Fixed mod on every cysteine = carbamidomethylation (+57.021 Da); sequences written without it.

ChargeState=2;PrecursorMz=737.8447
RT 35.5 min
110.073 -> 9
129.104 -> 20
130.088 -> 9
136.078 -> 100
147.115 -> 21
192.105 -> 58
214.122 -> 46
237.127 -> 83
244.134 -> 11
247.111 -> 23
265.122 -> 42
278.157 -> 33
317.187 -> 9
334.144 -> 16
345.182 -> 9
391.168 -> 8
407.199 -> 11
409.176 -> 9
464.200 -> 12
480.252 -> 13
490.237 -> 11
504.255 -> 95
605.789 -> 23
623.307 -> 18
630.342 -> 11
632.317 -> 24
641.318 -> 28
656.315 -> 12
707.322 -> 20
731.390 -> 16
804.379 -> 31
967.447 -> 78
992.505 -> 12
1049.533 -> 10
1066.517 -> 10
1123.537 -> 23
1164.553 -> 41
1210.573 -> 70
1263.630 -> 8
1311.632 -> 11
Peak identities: 110.07 [immonium H] | 129.10 [y1-H2O] | 130.09 [y1-NH3] | 136.08 [immonium Y] | 147.12 [y1] | 237.13 [a2] | 244.13 [internal SGV] | 247.11 [b2-H2O] | 265.12 [b2] | 278.16 [y2] | 334.14 [b3-H2O] | 345.18 [internal TSGV] | 391.17 [b4-H2O] | 407.20 [y3] | 409.18 [b4] | 464.20 [internal YYH] | 490.24 [b5-H2O] | 504.26 [y4] | 605.79 [y10++] | 623.31 [y5-H2O] | 641.32 [y5] | 656.32 [y11++] | 804.38 [y6] | 967.45 [y7] | 1066.52 [y8] | 1123.54 [y9] | 1210.57 [y10] | 1311.63 [y11]
Top hit: YTSGVYYHPEMK
Estimated confidence: 0.99
PTMs: none; Elemental formula: C68H95N15O20S; Mass error: +10.2 ppm; Intensity explained: 76%; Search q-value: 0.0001; Protein: Metallophosphoesterase (RAK27_08345, A0AAW9JPU3); Location: 238-249; Residues the ladder does not order: none

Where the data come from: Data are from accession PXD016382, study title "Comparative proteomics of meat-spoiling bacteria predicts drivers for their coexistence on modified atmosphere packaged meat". Experimental condition: material: bacterial cells; medium: meat simulation medium; time: exponential growth phase. The proteins were cleaved with trypsin. Fragmentation: HCD; instrument: Q Exactive HF-X.